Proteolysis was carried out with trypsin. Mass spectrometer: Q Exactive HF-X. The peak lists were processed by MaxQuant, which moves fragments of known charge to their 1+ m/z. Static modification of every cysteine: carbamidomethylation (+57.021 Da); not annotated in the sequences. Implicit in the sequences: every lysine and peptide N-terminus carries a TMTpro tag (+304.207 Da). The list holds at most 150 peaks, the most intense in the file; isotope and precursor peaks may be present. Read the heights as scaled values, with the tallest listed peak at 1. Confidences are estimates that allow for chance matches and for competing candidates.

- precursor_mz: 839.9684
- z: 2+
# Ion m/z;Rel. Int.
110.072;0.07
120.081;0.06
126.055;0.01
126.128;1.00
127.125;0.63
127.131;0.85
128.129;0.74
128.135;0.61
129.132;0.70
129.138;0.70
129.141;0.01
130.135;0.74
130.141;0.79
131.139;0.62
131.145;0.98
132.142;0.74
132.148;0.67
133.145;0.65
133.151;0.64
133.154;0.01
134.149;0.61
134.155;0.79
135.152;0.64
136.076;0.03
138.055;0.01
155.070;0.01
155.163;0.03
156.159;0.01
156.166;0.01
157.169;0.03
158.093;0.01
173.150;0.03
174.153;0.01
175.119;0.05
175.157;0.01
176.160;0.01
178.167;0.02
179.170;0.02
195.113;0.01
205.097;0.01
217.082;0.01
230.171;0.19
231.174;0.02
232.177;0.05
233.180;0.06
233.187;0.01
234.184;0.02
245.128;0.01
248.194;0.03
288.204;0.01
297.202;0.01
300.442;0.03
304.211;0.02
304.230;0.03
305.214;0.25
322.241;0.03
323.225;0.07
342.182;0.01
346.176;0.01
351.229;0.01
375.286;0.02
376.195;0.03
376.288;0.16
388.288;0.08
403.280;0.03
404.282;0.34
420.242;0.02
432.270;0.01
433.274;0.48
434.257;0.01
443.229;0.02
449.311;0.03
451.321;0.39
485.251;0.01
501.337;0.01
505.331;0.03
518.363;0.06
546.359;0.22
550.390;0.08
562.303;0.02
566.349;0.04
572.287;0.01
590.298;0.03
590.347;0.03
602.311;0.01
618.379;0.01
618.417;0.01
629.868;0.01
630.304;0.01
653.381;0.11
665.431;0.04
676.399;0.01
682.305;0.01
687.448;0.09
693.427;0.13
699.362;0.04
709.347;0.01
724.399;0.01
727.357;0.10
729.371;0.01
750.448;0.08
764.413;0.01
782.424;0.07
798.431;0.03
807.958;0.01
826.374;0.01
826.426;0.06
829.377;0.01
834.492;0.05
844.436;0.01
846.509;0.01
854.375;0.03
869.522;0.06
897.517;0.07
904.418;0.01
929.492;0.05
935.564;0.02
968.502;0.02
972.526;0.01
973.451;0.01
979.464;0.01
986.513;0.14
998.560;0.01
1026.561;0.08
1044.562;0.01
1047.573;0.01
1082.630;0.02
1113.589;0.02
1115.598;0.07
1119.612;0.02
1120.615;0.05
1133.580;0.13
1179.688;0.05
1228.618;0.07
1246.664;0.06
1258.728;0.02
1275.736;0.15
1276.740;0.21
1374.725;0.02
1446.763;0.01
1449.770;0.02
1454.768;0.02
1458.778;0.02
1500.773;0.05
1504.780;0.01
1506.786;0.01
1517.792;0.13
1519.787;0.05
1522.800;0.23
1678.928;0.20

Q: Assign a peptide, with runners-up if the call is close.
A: QIFGFESN[+0.9840]K
ID confidence: near certain, 99%

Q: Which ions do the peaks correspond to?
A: F immonium 120.08 | reporter 126.13 | reporter 127.13 | reporter 127.13 | reporter 128.13 | reporter 128.14 | reporter 129.13 | reporter 129.14 | reporter 129.14 | reporter 130.14 | reporter 130.14 | reporter 131.14 | reporter 131.15 | reporter 132.14 | reporter 132.15 | reporter 133.15 | reporter 133.15 | reporter 133.15 | reporter 134.15 | reporter 134.16 | reporter 135.15 | whole tag 305.21 | b1 433.27 | y1 451.32 | y6-17^2 485.25 | a2 518.36 | b2 546.36 | y2 566.35 | y3 653.38 | a3 665.43 | b3-17 676.40 | b3 693.43 | b4 750.45 | y4-18 764.41 | y4 782.42 | a5 869.52 | b5 897.52 | y5 929.49 | y6-18 968.50 | y6 986.51 | a6 998.56 | b6 1026.56 | b7 1113.59 | y7 1133.58 | b8 1228.62 | y8 1246.66 | p 1678.93

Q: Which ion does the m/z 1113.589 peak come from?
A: The peak at m/z 1113.589 belongs to b7, i.e. the first 7 residues (QIFGFES), charge 1+.